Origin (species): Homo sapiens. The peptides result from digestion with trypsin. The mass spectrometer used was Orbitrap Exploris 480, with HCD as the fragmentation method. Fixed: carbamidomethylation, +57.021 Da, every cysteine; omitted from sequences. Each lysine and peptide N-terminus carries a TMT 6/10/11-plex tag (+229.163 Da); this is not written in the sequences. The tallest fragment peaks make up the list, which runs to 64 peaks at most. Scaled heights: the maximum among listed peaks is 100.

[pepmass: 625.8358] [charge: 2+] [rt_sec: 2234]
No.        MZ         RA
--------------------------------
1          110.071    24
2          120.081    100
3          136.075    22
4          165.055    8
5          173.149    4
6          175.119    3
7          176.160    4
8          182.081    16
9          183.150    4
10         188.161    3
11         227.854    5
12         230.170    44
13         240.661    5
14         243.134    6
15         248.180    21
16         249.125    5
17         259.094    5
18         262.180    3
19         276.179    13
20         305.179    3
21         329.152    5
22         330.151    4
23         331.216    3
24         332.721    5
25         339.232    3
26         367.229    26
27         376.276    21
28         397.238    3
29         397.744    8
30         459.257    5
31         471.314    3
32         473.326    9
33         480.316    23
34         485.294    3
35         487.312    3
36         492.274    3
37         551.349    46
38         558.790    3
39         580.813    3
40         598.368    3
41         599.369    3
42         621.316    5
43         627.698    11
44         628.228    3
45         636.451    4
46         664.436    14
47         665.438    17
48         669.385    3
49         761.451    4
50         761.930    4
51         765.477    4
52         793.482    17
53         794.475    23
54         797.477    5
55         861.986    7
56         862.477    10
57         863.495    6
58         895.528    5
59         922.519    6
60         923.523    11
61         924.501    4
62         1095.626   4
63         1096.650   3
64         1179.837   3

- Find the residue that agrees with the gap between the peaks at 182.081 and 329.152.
  With a residue mass of 147.068, phenylalanine (F) matches the gap of 147.071.

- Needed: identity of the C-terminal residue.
  Residue: tyrosine (Y).

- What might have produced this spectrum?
  HLALEEFY
Confidence: almost certain

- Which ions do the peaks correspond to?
  120.08: Imm-F, 551.35: b3, 230.17: cleaved tag, 367.23: b1, 110.07: Imm-H, 480.32: b2, 136.08: Imm-Y, 793.48: b5, 182.08: y1, 664.44: b4, 922.52: b6, 243.13: internal LE, 329.15: y2, 332.72: b4^2+, 259.09: internal EE, 765.48: a5, 339.23: a1, 397.24: b5^2+

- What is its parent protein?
  Follistatin-related protein 5 (FSTL5, Q8N475), residues 232 to 239.

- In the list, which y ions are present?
  y1 and y2.

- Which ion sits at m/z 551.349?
  What appears at m/z 551.349 is b3, namely the first 3 residues (HLA), charge 1+.

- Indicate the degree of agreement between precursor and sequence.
  The mass error is +2.0 ppm, as the calculated m/z is 625.8346.